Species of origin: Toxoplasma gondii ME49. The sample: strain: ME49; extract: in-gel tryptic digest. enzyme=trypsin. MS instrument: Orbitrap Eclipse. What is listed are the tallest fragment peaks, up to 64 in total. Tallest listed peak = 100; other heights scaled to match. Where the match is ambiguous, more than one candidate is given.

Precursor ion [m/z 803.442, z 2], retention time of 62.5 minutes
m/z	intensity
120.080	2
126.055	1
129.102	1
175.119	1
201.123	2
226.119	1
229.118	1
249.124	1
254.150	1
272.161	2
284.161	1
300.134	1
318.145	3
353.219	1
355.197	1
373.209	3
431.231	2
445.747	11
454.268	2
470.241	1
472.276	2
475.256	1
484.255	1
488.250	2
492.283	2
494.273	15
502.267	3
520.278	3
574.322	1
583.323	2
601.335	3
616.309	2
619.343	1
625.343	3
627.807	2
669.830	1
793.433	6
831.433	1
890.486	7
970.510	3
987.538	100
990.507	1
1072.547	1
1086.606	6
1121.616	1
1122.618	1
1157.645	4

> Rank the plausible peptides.
FTSLAVPPPAPQPGAR (confidence 0.99)

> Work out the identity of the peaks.
y1 +R (175.119); y6 (625.343); y8 +PA (793.433); y9 +P (890.486); y9++ (445.747); y10 +P (987.538); y10++ (494.273); y11 +V (1086.606); y12 +A (1157.645); b2 +FT (249.124); b5 +SLA (520.278); b6 +V (619.343); y10-NH3 (970.510); b3-H2O (318.145); b4-H2O (431.231); b5-H2O (502.267); b6-H2O (601.335); a5 (492.283); internal SL (201.123); internal PQ (226.119); internal SLA-H2O (254.150); internal SLA (272.161); internal TSLA (373.209); imm. F (120.080)

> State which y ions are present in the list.
y1, y6, y8, y9, y10, y11 and y12.

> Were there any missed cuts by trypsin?
Zero.

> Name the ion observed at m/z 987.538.
The peak at m/z 987.538 comes from y10, that is, the last 10 residues (PPPAPQPGAR), charge 1+.

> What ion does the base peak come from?
Peak at m/z 987.538, assigned y10: the last 10 residues (PPPAPQPGAR), charge 1+.